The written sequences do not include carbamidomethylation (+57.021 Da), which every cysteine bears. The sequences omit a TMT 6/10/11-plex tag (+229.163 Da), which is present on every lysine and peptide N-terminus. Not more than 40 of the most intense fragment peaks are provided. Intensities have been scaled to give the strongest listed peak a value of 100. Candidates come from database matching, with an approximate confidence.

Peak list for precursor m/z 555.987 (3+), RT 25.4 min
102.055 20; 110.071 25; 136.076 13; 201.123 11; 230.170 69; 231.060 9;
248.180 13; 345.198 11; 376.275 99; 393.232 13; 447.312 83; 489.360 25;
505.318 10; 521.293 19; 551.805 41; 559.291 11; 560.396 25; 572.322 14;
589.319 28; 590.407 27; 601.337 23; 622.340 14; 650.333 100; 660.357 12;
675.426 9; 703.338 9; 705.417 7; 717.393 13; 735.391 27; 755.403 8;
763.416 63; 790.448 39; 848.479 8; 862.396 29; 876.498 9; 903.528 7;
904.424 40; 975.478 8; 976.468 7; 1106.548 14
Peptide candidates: {"YQELIN[Deamidated]DIAK": "confident, 99%"}
Modifications: deamidation on N6
Formula: C70[13C]8H126N14[15N]2O23
Matched intensity: 60%
Source protein: IQ motif containing GTPase activating protein 3 (IQGAP1, A0A8V0WZC4)
Residues: 1510-1519
Precursor neutral mass: 1664.939 Da
Explained peaks: E immonium at 102.055, Y immonium at 136.076, intact tag at 230.170, internal N[Deamidated]D at 231.060, y1 at 376.275, b1 at 393.232, y2 at 447.312, b2 at 521.293, y3 at 560.396, a3 at 622.340, b3 at 650.333, y4 at 675.426, b4 at 763.416, y5 at 790.448, b5 at 876.498, y6 at 903.528, b7 at 1106.548

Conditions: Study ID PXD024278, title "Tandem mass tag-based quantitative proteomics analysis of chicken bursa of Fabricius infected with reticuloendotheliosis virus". Sample organism: Gallus gallus. Sample details: strain: specific-pathogen-free chicken; material: bursa of Fabricius; fraction: 5. Digestion was done with trypsin. The instrument in this experiment was Q Exactive Plus; ions were fragmented by HCD.